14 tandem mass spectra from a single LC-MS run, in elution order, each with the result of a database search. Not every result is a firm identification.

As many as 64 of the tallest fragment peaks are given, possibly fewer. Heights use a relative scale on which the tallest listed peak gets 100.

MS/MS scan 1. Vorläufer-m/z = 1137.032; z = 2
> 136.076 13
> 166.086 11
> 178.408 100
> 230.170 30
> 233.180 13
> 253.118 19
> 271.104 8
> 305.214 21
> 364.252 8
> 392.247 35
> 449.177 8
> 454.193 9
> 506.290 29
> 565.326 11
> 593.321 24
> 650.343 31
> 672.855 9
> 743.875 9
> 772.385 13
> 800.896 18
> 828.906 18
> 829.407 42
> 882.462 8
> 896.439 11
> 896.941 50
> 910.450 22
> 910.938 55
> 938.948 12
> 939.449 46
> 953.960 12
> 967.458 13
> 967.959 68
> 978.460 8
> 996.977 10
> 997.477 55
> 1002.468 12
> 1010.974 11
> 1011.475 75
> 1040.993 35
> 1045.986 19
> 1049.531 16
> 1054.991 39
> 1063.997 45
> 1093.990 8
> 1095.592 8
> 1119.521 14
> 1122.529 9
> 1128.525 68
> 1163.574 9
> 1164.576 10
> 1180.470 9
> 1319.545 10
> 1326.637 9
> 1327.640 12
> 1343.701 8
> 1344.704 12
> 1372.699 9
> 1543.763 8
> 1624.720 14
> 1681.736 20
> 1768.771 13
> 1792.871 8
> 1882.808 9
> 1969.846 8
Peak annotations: no assignments
Potential peptides: unassigned

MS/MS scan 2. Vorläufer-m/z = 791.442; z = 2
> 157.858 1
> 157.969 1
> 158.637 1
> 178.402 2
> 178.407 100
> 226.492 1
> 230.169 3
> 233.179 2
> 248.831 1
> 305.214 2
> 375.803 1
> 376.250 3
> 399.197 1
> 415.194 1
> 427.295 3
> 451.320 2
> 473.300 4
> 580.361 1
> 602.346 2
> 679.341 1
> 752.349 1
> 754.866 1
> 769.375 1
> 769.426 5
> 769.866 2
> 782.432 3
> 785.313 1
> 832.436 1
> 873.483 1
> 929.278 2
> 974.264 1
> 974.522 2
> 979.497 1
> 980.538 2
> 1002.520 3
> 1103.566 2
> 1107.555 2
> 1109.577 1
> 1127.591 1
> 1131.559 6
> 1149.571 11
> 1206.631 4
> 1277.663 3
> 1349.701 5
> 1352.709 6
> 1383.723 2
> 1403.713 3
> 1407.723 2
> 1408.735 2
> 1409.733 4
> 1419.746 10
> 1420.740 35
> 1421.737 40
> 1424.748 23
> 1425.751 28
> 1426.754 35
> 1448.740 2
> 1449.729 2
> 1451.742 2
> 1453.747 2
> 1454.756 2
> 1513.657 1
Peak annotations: y1 +K(+304.21) = 451.32; y2 +E = 580.36; y4 +TE(+21.98) = 832.44; y5 +F = 979.50; y6 +Q = 1107.56; y7 +V = 1206.63; b1 +(+304.21)-A = 376.25; b6 = 1002.52; b7 +E = 1131.56; a6 = 974.52; a7 = 1103.57; precursor-18^2+ = 782.43; whole tag = 305.21
Potential peptides:
* (+304.21)-AVQFTEEK(+304.21) with a sodium ion in place of a proton (+21.982 Da); the site is not settled, probability 40%

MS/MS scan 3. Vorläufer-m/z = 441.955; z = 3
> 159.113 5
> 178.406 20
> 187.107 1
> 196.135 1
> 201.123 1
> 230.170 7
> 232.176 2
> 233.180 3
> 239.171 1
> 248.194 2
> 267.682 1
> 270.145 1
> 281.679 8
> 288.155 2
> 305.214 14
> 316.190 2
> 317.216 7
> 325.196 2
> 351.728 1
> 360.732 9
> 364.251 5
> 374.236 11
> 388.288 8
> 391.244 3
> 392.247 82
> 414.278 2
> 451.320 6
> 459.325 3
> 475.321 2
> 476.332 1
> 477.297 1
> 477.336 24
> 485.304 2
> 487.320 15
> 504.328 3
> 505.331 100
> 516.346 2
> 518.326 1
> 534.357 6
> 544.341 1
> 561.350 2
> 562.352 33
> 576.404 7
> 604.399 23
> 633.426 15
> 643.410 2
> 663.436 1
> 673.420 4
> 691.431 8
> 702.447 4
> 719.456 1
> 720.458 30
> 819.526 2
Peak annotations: y1 +K(+304.21) = 451.32; y2 +T(-18.01) = 534.36; y2^2+ = 267.68; y3 +V = 633.43; y3^2+ = 317.22; y4 +S = 720.46; y4^2+ = 360.73; y5 +V = 819.53; b1 +(+304.21)-S = 392.25; b2 +L = 505.33; b3 +V = 604.40; b4 +S = 691.43; y2-18 = 516.35; y4-18 = 702.45; y4-18^2+ = 351.73; b2-18 = 487.32; b4-18 = 673.42; a1 = 364.25; a2 = 477.34; a3 = 576.40; a4 = 663.44; internal-VS-28 = 159.11; internal-VS = 187.11; internal-SVT(-18.01) = 270.15; whole tag = 305.21
Potential peptides:
* (+304.21)-SLVSVT(-18.01)K(+304.21), probability 90%
Explained intensity: 75%
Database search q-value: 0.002

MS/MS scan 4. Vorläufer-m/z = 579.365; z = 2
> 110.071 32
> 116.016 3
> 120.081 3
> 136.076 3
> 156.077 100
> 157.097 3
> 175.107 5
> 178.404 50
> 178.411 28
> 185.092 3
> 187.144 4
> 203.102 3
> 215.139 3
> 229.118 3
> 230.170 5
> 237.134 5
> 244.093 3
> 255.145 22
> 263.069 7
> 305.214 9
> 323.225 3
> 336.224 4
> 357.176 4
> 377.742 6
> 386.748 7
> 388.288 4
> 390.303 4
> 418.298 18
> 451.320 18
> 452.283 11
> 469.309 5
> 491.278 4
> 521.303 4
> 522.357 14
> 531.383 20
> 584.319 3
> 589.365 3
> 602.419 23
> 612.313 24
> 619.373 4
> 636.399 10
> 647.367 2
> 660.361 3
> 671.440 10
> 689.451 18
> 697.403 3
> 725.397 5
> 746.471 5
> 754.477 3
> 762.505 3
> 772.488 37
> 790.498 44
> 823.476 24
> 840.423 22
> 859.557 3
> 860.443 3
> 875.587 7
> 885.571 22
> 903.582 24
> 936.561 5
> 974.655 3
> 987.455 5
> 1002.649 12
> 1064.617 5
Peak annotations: y1 +H = 156.08; y2 +V = 255.15; b1 +(+304.21)-L = 418.30; b2 +L = 531.38; b3 +A = 602.42; b4 +S = 689.45; b5 +T = 790.50; b6 +L = 903.58; b7 +V = 1002.65; y2-18 = 237.13; b4-18 = 671.44; b5-18 = 772.49; b6-18 = 885.57; a1 = 390.30; a5 = 762.51; a6 = 875.59; a7 = 974.66; internal-TL-28 = 187.14; internal-TL = 215.14; immonium H = 110.07; whole tag = 305.21
Potential peptides:
* (+304.21)-LLASTLVH, probability 99%
Explained intensity: 55%
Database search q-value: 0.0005
From protein: Bcl-2-associated transcription factor 1 (BCLAF1, Q9NYF8)
Species: Homo sapiens
Termini: one end was not made by the enzyme

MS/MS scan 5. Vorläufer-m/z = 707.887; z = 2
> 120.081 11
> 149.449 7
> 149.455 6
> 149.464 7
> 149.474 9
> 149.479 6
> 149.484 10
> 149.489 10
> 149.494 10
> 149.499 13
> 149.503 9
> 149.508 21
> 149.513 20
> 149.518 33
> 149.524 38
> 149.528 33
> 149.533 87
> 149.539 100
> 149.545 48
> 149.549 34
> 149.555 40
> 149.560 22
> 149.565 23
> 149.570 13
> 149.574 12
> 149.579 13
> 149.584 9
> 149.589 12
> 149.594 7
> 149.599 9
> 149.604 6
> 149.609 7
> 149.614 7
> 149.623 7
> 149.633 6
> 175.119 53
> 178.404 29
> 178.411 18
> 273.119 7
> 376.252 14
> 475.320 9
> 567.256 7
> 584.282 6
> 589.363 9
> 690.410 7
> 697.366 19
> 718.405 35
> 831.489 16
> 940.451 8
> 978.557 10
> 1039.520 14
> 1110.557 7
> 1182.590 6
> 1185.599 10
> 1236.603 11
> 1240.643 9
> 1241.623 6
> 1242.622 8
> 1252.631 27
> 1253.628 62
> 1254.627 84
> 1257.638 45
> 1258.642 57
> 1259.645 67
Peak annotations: y1 +R = 175.12; y4 +FFD = 584.28; y5 +I = 697.37; y7 +NE = 940.45; y8 +V = 1039.52; b1 +(+304.21)-A = 376.25; b2 +V = 475.32; b3 +N = 589.36; b4 +E = 718.41; b5 +I = 831.49; b6 +F = 978.56; b8 +FD = 1240.64; y2-17 = 273.12; y4-17 = 567.26; a4 = 690.41; immonium F = 120.08
Potential peptides:
* (+304.21)-AVNEIFFDR, probability 99%
Explained intensity: 17%
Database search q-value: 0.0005
From protein: DNA replication licensing factor MCM4 (MCM4, P33991)
Species: Homo sapiens
Termini: one end was not made by the enzyme

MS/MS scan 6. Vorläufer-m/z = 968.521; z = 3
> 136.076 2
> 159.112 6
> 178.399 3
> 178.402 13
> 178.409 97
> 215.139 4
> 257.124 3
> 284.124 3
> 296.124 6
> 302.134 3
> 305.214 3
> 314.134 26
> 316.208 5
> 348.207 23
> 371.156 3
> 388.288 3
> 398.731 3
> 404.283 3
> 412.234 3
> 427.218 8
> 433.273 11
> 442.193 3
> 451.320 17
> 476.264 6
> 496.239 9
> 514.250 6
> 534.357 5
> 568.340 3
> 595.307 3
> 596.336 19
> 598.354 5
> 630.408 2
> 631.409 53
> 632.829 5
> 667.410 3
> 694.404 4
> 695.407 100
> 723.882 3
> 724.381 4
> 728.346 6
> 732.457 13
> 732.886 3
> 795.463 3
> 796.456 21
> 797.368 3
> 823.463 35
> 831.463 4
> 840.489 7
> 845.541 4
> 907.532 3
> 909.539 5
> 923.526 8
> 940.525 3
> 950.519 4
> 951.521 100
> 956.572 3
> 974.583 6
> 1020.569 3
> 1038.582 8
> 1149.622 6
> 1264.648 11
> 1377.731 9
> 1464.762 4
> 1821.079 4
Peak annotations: y1 +K(+304.21) = 451.32; y2 +M(+15.99) = 598.35; y3^2+ +P = 348.21; y4 +T = 796.46; y4^2+ = 398.73; y5 +L = 909.54; y6 +E = 1038.58; b1 +(+304.21)-Q = 433.27; b2 +Y = 596.34; b3 +V = 695.41; b4 +Q = 823.46; b5 +Q = 951.52; b7 +PT = 1149.62; b8 +D = 1264.65; b9 +L = 1377.73; b10 +S = 1464.76; y2-64 = 534.36; y3-64 = 631.41; y3-64^2+ = 316.21; y4-64 = 732.46; y5-64 = 845.54; y6-64 = 974.58; y6-18 = 1020.57; a2 = 568.34; a3 = 667.41; a4 = 795.46; a5 = 923.53; internal-LT = 215.14; internal-QQ = 257.12; internal-SVD-18 = 284.12; internal-PTD-18 = 296.12; internal-SVD = 302.13; internal-PTD = 314.13; internal-PTDL = 427.22; internal-QPTD = 442.19; internal-PTDLS = 514.25; immonium Y = 136.08; whole tag = 305.21
Potential peptides:
* (+304.21)-QYVQQPTDLSVDSVELTPM(+15.99)K(+304.21) via the M+1 peak, probability 99%
Explained intensity: 73%
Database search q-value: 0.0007
From protein: Hyccin 2 (HYCC2, Q8IXS8)
Species: Homo sapiens

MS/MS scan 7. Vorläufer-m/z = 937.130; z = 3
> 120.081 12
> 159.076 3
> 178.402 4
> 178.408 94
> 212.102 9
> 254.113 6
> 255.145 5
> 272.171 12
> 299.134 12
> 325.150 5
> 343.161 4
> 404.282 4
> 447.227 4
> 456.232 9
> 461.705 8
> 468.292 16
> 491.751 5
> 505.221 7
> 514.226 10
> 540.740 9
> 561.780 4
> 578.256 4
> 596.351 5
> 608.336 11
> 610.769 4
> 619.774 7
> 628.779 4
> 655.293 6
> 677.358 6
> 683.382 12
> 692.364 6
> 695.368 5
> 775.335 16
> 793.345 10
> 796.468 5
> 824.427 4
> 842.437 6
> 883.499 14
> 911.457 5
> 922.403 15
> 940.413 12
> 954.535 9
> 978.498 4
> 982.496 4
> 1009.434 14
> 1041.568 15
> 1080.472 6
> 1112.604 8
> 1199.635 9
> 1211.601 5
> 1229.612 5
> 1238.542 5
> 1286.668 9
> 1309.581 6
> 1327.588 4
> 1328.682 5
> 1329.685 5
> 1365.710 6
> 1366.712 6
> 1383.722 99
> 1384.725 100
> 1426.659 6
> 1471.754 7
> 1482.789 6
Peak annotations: y2 +PR = 272.17; y4 +PV = 468.29; y5 +Q = 596.35; y6 +S = 683.38; y7 +L = 796.47; y8 +S = 883.50; y9 +A = 954.54; y10 +S = 1041.57; y11 +A = 1112.60; y12 +S = 1199.64; y13 +S = 1286.67; y14 +P = 1383.72; y14^2+ = 692.36; y15 +V = 1482.79; b4 = 793.35; b5 +F = 940.41; b10 = 1327.59; b11 +V = 1426.66; y2-17 = 255.15; y14-18 = 1365.71; b3-98 = 608.34; b4-98 = 695.37; b4-18 = 775.34; b5-98 = 842.44; b5-18 = 922.40; b6-18 = 1009.43; b7-18 = 1080.47; b9-18 = 1238.54; b10-98 = 1229.61; b10-18 = 1309.58; b11-98 = 1328.68; internal-SA = 159.08; internal-PSSA = 343.16; immonium F = 120.08; b11-98 isotope = 1329.69; y14-18 isotope = 1366.71; y14 isotope = 1384.73
Potential peptides:
* (+304.21)-SS(+79.97)FSFSAGTAVPSSASASLSQPVPR, probability 75%
* (+304.21)-S(+79.97)SFSFSAGTAVPSSASASLSQPVPR, probability 25%
Same sequence; the site is what is uncertain.
From protein: Lysine-specific demethylase RSBN1L (RSBN1L, Q6PCB5)
Species: Homo sapiens

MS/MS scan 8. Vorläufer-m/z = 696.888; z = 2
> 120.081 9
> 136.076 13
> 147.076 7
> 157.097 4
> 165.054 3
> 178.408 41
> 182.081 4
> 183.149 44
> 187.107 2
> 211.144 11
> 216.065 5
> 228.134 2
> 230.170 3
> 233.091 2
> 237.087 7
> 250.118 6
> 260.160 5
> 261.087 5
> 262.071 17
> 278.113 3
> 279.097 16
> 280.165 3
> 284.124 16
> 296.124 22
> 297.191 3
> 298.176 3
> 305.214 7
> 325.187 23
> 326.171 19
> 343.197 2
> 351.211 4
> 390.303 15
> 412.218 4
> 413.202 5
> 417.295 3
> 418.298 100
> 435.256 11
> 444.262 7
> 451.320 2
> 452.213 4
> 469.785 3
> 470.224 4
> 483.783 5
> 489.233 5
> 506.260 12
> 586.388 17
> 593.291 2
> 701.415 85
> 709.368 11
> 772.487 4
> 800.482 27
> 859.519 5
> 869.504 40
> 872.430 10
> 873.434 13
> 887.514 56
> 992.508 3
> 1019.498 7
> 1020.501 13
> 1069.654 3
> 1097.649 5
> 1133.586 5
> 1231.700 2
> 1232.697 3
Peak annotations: y1 +Y = 182.08; y2 +N = 296.12; y4 +PI = 506.26; y5 +S = 593.29; b1 +(+304.21)-L = 418.30; b3 +PA = 586.39; b4 +D = 701.42; b5 +V = 800.48; b6 +S = 887.51; b8 +PI = 1097.65; y2-18 = 278.11; y2-17 = 279.10; y4-17 = 489.23; b6-18 = 869.50; a1 = 390.30; a5 = 772.49; a6 = 859.52; a8 = 1069.65; internal-PI-28 = 183.15; internal-VS = 187.11; internal-PI = 211.14; internal-IN = 228.13; internal-SPI-18 = 280.17; internal-PAD = 284.12; internal-SPI = 298.18; internal-PIN = 325.19; internal-SPIN = 412.22; internal-PADVS = 470.22; immonium Y = 136.08; whole tag = 305.21
Potential peptides:
* (+304.21)-LPADVSPINY, probability 99%
Explained intensity: 69%
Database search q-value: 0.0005
From protein: Puromycin-sensitive aminopeptidase (NPEPPS, P55786)
Species: Homo sapiens
Termini: one end was not made by the enzyme

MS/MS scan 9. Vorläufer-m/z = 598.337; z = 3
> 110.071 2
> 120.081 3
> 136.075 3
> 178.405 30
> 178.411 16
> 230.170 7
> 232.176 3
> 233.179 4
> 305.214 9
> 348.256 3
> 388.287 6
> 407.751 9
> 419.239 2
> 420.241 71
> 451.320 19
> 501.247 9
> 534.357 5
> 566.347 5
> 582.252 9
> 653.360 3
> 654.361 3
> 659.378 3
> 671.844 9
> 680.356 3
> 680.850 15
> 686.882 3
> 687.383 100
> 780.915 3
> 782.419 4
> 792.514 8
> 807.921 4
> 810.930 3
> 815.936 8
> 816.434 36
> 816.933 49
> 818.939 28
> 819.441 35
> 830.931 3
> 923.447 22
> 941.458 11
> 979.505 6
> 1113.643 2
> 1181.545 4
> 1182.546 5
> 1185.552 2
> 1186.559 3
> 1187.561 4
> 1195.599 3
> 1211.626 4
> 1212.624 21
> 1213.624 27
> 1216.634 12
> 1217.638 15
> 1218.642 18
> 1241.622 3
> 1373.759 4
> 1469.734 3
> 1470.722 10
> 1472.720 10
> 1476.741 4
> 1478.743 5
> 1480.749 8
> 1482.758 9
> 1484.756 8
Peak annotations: y1 +K(+304.21) = 451.32; y2 +D = 566.35; y4 +LI = 792.51; y7 +ALD(+21.98) = 1113.64; y9 +PY = 1373.76; y9^2+ = 687.38; b1 +(+304.21)-D = 420.24; b3 +PY = 680.36; internal-PYALD(+21.98) = 582.25; immonium Y = 136.08; whole tag = 305.21
Potential peptides:
* (+304.21)-DPYALDLIDK(+304.21) and a sodium ion in place of a proton (+21.982 Da), position not fixed by the fragments, probability 90%
From protein: Cyclin-dependent kinase 9 (CDK9, P50750)
Species: Homo sapiens

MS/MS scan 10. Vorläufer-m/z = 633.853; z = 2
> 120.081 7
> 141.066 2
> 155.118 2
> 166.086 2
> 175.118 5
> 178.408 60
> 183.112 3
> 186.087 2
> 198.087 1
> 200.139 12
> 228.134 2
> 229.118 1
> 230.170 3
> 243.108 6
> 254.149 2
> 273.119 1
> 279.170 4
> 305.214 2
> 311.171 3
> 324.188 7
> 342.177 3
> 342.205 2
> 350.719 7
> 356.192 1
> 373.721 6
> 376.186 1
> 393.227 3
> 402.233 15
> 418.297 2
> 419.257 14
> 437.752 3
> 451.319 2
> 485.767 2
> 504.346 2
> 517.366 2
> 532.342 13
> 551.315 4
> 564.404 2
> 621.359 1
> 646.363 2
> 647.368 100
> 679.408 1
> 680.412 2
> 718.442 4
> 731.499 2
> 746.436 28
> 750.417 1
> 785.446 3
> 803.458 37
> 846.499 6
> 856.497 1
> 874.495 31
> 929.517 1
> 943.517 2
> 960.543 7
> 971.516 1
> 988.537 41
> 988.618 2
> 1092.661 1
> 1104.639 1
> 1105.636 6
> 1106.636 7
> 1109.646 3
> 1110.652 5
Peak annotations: y1 +F = 166.09; y2 +I = 279.17; b1 +(+304.21)-N = 419.26; b2 +L = 532.34; b3 +D = 647.37; b4 +V = 746.44; b5 +G = 803.46; b6 +A = 874.50; b7 +N = 988.54; y3-17 = 376.19; b5-18 = 785.45; b7-17 = 971.52; a2 = 504.35; a4 = 718.44; a6 = 846.50; a7 = 960.54; internal-AN = 186.09; internal-NI-28 = 200.14; internal-NI = 228.13; internal-LD = 229.12; internal-GAN = 243.11; internal-VGAN = 342.18; internal-GANI = 356.19; immonium F = 120.08; whole tag = 305.21
Potential peptides:
* (+304.21)-NLDVGANIF, probability 99%
Explained intensity: 66%
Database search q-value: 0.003
From protein: Splicing factor 3B subunit 4 (SF3B4, Q15427)
Species: Homo sapiens
Termini: one end was not made by the enzyme

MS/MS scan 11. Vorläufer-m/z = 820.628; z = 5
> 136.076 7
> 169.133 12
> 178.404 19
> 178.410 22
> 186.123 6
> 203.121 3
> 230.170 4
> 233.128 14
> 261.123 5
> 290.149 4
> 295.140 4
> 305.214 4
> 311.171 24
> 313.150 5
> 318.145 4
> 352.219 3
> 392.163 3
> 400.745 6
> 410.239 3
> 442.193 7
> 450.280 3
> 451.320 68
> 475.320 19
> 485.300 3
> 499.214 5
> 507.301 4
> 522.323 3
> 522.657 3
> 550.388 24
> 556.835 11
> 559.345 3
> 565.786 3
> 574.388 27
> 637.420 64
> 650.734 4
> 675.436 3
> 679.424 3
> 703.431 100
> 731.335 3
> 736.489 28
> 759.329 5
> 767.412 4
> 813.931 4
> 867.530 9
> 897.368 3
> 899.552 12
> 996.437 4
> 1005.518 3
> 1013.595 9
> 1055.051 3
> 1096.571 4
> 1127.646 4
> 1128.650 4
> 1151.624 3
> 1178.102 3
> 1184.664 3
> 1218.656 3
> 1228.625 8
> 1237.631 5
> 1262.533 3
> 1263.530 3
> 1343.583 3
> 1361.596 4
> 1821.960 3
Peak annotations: y1 +K(+304.21) = 451.32; y2 +V = 550.39; y3 +S = 637.42; y4 +V = 736.49; y5 +M = 867.53; y7 +PY = 1127.65; y8 +G = 1184.66; b2 +(+304.21)-GL = 475.32; b3 +V = 574.39; b4 +E = 703.43; b6 +PV = 899.55; b7 +N = 1013.60; b18^2+ = 1055.05; b21^2+ +TYT = 1237.63; b19-18^2+ = 1096.57; b20-18^2+ = 1178.10; b21-18^2+ = 1228.63; a4 = 675.44; internal-PY-28 = 233.13; internal-PY = 261.12; internal-PSQ-18 = 295.14; internal-PVN = 311.17; internal-PSQ = 313.15; internal-GPY = 318.15; internal-PYM = 392.16; internal-PVNV = 410.24; internal-PSQE = 442.19; internal-PSQEG = 499.21; immonium Y = 136.08; whole tag = 305.21; y7 isotope = 1128.65
Potential peptides:
* (+304.21)-GLVEPVNVVDN(+0.98)GDGTHTVTYTPSQEGPYMVSVK(+304.21), probability 50%
* (+304.21)-GLVEPVNVVDNGDGTHTVTYTPSQEGPYMVSVK(+304.21) via the M+1 peak, probability 35%
Either deamidation, or the instrument picked a heavier isotope.
From protein: Filamin-B (FLNB, O75369)
Species: Homo sapiens

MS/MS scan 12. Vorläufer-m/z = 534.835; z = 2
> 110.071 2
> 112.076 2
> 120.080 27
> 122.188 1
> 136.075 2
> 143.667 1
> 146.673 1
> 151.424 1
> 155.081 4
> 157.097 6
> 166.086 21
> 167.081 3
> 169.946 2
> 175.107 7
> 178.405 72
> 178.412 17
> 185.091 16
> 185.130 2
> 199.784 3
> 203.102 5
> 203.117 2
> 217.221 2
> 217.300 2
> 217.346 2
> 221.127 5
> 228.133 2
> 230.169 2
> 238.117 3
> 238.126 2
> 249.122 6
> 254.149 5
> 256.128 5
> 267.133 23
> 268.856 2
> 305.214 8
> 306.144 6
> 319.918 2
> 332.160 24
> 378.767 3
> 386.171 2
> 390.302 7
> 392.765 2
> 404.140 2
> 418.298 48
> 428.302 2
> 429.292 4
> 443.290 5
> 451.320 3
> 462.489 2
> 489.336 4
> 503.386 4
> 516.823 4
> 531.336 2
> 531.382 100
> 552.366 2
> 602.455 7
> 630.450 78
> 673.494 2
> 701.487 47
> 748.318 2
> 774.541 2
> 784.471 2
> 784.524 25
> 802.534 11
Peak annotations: y1 +F = 166.09; y2 +T = 267.13; b1 +(+304.21)-L = 418.30; b2 +L = 531.38; b3 +V = 630.45; b4 +A = 701.49; b5 +T = 802.53; y2-18 = 249.12; b5-18 = 784.52; a1 = 390.30; a2 = 503.39; a3 = 602.46; a4 = 673.49; a5 = 774.54; internal-TT-28 = 175.11; internal-TT-18 = 185.09; internal-TT = 203.10; immonium F = 120.08; whole tag = 305.21
Potential peptides:
* (+304.21)-LLVATTF, probability 98%
Explained intensity: 67%
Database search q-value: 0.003
From protein: Isoleucine--tRNA ligase, cytoplasmic (IARS1, P41252)
Species: Homo sapiens
Termini: one end was not made by the enzyme

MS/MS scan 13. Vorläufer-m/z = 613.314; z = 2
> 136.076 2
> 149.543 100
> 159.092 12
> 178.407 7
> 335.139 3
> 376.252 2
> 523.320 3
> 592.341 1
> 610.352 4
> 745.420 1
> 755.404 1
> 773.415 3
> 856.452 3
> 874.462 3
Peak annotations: b1 +(+304.21)-A = 376.25; b2 +F = 523.32; b3 +S = 610.35; b4 +Y = 773.42; b5 +T = 874.46; b3-18 = 592.34; b4-18 = 755.40; b5-18 = 856.45; a4 = 745.42; immonium Y = 136.08; immonium W = 159.09
Potential peptides:
* (+304.21)-AFSYTWF, probability 99%
Explained intensity: 24%
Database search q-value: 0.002
From protein: Nuclear factor 1 X-type (NFIX, Q14938)
Species: Homo sapiens
Termini: one end was not made by the enzyme

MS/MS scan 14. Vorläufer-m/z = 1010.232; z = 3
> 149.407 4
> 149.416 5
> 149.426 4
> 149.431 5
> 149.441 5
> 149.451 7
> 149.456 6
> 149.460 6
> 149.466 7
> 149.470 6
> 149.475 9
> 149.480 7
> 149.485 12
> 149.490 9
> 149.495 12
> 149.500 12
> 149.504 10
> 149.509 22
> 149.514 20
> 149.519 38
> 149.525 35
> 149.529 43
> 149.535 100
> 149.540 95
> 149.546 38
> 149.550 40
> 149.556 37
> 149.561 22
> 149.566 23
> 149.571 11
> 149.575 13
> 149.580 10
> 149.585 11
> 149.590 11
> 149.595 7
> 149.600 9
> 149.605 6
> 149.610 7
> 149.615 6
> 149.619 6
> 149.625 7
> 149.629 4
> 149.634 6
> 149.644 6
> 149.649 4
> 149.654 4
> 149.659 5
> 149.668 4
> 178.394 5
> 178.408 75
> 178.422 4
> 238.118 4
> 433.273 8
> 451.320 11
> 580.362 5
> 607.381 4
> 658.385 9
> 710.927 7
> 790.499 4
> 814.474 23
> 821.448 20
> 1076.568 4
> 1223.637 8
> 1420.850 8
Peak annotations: y1 +K(+304.21) = 451.32; y2 +E = 580.36; y4 +PH = 814.47; y10 = 1420.85; y10^2+ = 710.93; b2 +(+304.21)-GA = 433.27; b4 +PQ = 658.39; b5 +Y = 821.45; b8 +PSA = 1076.57; b9 +F = 1223.64
Potential peptides:
* (+304.21)-GAPQYPSAFPSSLPPVSLLPHEK(+304.21) via the M+1 peak, probability 90%
Explained intensity: 11%
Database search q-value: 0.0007
From protein: Histone acetyltransferase KAT6B (KAT6B, Q8WYB5)
Species: Homo sapiens

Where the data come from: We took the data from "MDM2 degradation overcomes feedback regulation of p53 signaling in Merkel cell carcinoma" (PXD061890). Sampled organism(s): Homo sapiens. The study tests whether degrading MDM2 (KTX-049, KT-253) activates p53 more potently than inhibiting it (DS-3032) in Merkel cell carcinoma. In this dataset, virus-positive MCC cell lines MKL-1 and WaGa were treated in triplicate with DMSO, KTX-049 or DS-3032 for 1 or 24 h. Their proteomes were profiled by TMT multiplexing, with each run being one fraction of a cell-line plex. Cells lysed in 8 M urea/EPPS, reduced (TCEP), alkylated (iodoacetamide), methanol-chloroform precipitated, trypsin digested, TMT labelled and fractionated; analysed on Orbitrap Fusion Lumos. Protein digestion was performed with trypsin. The measurements used Orbitrap Fusion Lumos as the mass spectrometer and HCD for fragmentation.